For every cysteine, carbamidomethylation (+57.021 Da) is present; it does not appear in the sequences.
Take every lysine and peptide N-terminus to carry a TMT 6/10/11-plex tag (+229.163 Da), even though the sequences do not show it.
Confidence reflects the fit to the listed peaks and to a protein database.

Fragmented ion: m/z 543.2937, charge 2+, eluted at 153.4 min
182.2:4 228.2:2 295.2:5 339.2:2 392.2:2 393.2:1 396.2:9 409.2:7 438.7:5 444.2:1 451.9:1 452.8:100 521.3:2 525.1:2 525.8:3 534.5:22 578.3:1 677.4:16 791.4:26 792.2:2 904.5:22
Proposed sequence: YQGVNLY
Posterior probability: 99%
Alternatives: none close
Mods: only the fixed ones; Error: -2.5 ppm; Cleavages seen: 5 of 6; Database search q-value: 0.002; Termini: one end was not made by the enzyme; Order taken from the database: Y1-Q2
Marked peaks:
b(5)	791.4
b(6)	904.5
precursor-H2O++	534.5
b(4)	677.4
y(3)	409.2
y(2)	295.2
y(1)	182.2
y(3)-NH3	392.2
b(5) iso1	792.2
b(2)	521.3
b(3)	578.3

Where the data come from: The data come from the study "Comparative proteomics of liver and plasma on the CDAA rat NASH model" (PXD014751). The biological source of the sample is Rattus norvegicus. The sample: strain: Han Wistar (RjHan:WI); time: 12 weeks on diet; diet: CDAA and CSAA animals mixed in one TMT plex. Proteins were proteolysed with trypsin. Spectra were acquired by CID fragmentation; the instrument was Orbitrap Fusion Lumos. Fragment masses are of low resolution, good to about 0.5 m/z.